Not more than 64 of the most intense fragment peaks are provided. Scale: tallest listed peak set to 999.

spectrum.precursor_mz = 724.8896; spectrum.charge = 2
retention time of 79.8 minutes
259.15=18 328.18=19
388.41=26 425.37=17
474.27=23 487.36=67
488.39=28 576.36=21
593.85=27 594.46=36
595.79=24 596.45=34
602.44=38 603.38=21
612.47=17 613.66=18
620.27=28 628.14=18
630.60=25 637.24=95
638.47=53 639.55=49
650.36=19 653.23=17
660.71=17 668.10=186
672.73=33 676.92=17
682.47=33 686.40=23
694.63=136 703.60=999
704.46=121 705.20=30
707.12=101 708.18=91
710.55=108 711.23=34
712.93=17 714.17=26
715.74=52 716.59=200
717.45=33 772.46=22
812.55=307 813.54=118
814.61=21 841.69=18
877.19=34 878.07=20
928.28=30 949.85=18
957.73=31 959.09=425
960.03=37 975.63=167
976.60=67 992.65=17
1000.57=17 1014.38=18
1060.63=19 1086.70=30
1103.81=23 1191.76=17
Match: (+43.01)-AGSSQYPIDVLKK, 85%
Molecular formula: C64H105N17O21
Precursor error: -1.7 ppm
Share of listed intensity explained: 28%
Bonds covered: 8 of 12
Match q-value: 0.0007
Order not shown by the fragments: G2-S3, P7-I8, L11-K13
Interpreted peaks:
* 388.41 = y3
* 487.36 = y4
* 602.44 = y5
* 812.55 = y7
* 975.63 = y8
* 1103.81 = y9
* 595.79 = y10 2+
* 668.10 = y12 2+
* 259.15 = b3
* 474.27 = b5
* 637.24 = b6
* 957.73 = y8-H2O
* 1086.70 = y9-NH3
* 328.18 = b4-H2O
* 620.27 = b6-NH3
* 813.54 = y7 isotope
* 976.60 = y8 isotope

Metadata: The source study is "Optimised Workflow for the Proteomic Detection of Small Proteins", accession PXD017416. Source organism: Bacillus subtilis subsp. subtilis str. 168. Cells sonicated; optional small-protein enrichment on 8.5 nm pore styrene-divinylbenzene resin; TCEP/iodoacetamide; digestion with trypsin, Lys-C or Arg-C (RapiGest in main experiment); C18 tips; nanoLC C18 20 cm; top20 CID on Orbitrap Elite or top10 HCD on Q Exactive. Sample details: strain: 168 trp+; material: cells; extract: Lys-C digest; method: LTQ Orbitrap Elite, CID. Digestion of the proteins employed trypsin. Fragmentation mode: CID. Low-resolution MS/MS; allow 0.5 m/z on fragment masses.